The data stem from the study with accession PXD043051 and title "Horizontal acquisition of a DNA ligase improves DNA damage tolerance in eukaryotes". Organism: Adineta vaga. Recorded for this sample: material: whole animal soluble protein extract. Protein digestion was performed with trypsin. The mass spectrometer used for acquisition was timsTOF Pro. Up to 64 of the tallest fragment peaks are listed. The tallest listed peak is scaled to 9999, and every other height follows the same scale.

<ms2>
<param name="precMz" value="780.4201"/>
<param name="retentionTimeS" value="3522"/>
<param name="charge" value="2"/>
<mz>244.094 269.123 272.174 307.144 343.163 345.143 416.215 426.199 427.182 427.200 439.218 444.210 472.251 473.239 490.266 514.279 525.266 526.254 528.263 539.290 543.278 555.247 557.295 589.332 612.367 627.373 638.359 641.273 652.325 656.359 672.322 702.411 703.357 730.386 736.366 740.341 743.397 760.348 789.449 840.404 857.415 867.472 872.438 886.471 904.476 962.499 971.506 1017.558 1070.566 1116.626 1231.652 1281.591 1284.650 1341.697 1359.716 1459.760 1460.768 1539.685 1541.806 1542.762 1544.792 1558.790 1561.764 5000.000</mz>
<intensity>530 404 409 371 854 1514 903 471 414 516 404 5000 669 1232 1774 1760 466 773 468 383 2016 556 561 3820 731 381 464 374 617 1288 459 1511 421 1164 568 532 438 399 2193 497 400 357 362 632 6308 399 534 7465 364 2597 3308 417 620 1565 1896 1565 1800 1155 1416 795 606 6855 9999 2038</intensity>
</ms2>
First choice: VTQDVIDSIVQQSK
Certainty: low
Other contenders: VTQDVLDSIVQQSK (low)
Observed mass: 1558.826 Da
Fragment assignments under the best match: y_9 (1017.558) | y_8 (904.476) | b_4 (444.210) | y_5 (589.332) | y_11 (1231.652) | y_10 (1116.626) | y_7 (789.449) | b_5 (543.278) | y_12 (1359.716) | y_13 (1460.768) | y_4 (490.266) | y_12-H2O (1341.697) | internal TQD (345.143) | y_6 (702.411) | b_6 (656.359) | y_4-NH3 (473.239) | a_4 (416.215) | internal QDV (343.163) | b_5-NH3 (526.254) | y_4-H2O (472.251) | y_8-H2O (886.471) | b_9 (971.506) | internal QD (244.094) | b_8-H2O (840.404) | b_4-H2O (426.199) | b_5-H2O (525.266) | b_6-H2O (638.359) | b_4-NH3 (427.182) | b_10 (1070.566)